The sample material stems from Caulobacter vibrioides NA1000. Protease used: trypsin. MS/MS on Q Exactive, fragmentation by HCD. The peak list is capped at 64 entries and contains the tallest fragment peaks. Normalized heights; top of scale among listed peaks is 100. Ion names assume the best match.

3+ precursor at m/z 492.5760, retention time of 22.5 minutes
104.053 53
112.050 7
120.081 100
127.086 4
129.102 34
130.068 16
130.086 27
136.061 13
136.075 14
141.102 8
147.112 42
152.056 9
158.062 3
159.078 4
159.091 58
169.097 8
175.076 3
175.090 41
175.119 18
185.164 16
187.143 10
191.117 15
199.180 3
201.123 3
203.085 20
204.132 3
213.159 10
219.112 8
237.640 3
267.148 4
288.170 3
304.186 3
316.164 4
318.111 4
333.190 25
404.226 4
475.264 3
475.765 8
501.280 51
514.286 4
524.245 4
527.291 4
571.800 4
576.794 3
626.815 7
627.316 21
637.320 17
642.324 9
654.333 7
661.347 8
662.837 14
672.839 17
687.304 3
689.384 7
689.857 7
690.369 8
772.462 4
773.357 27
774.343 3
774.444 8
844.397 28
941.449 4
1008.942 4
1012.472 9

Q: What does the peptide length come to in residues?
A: Its length is 13 residues.

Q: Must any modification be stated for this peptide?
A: No, nothing to report.

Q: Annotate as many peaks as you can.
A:
147.112	y1 +K
333.190	y2 +W
404.226	y3 +A
501.280	y4 +P
514.286	y9(2+)
571.800	y10(2+) +D
637.320	y11(2+) +M
672.839	y12(2+) +A
203.085	b2 +MA
129.102	y1-H2O
130.086	y1-NH3
316.164	y2-NH3
175.090	a2
141.102	internal-PA-CO
169.097	internal-PA
318.111	internal-AMD
104.053	M immonium
159.091	W immonium

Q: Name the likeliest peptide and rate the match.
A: MAMDAIRADPAWK
Confidence: 0.99
Other candidates: none